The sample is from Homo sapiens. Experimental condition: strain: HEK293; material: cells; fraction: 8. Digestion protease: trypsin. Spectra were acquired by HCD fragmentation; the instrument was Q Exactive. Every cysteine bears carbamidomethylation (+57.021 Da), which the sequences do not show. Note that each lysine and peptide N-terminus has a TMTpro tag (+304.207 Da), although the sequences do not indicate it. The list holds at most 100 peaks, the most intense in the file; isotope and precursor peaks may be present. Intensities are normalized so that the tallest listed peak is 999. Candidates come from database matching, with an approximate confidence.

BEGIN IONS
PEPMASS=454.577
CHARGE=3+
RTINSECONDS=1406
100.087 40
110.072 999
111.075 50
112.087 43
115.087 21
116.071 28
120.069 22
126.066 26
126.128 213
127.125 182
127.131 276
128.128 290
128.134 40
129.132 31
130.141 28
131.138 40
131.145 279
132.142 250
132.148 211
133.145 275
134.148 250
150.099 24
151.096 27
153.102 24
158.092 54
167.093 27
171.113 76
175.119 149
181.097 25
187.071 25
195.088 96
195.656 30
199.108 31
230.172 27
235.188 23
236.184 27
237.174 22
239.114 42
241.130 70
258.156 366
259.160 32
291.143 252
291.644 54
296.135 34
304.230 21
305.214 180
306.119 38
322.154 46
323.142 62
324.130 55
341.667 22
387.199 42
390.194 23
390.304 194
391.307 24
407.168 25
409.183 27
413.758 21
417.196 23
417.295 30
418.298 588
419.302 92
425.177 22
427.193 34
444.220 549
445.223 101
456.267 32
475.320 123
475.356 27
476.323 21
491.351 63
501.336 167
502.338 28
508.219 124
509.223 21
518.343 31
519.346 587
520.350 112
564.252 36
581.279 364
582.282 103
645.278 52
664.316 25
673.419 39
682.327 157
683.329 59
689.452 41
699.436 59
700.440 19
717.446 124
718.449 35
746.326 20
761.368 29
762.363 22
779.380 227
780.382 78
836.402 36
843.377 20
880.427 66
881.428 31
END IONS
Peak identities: 175.119 is y1 | 322.154 is y2 | 508.219 is y4 | 645.278 is y5 | 323.142 is y5^2 | 746.326 is y6 | 843.377 is y7 | 418.298 is b1 | 519.346 is b2 | 717.446 is b4 | 456.267 is b6^2 | 158.092 is y1-NH3 | 258.156 is y2-CH4SO | 387.199 is y3-CH4SO | 444.220 is y4-CH4SO | 581.279 is y5-CH4SO | 291.143 is y5-CH4SO^2 | 682.327 is y6-CH4SO | 779.380 is y7-CH4SO | 880.427 is y8-CH4SO | 501.336 is b2-H2O | 699.436 is b4-H2O | 390.304 is a1 | 491.351 is a2 | 689.452 is a4 | 167.093 is internal-HG-CO | 171.113 is internal-TP-CO | 181.097 is internal-TP-H2O | 187.071 is internal-GE | 195.088 is internal-HG | 199.108 is internal-TP | 239.114 is internal-TH | 296.135 is internal-THG | 306.119 is internal-HGE-H2O | 324.130 is internal-HGE | 425.177 is internal-THGE | 110.072 is Imm-H | 112.087 is Imm-R-NH3 | 305.214 is intact tag | 126.128 is tag reporter | 127.125 is tag reporter | 127.131 is tag reporter | 128.128 is tag reporter | 128.134 is tag reporter | 129.132 is tag reporter | 130.141 is tag reporter | 131.138 is tag reporter | 131.145 is tag reporter | 132.142 is tag reporter | 132.148 is tag reporter | 133.145 is tag reporter | 134.148 is tag reporter | 111.075 is Imm-H M+1 | 259.160 is y2-CH4SO M+1 | 291.644 is y5-CH4SO^2 M+1 | 391.307 is a1 M+1 | 419.302 is b1 M+1 | 445.223 is y4-CH4SO M+1 | 502.338 is b2-H2O M+1 | 509.223 is y4 M+1 | 520.350 is b2 M+1 | 582.282 is y5-CH4SO M+1 | 683.329 is y6-CH4SO M+1 | 700.440 is b4-H2O M+1 | 718.449 is b4 M+1 | 780.382 is y7-CH4SO M+1 | 881.428 is y8-CH4SO M+1
Sequence: LTPTHGEM[+15.9949]R
Assignment confidence: secure, 99%
Could also be: nothing close
Mods: oxidation on M8
Molecular formula: C51[13C]7H97N15[15N]2O18S
Monoisotopic mass: 1360.7094 Da
Intensity explained: 90%
Bond coverage: 8 of 8
Protein: ATP-binding cassette sub-family F member 1 (ABCF1, Q8NE71)
Measured neutral mass: 1360.709 Da
Order not fixed by the main ion series: none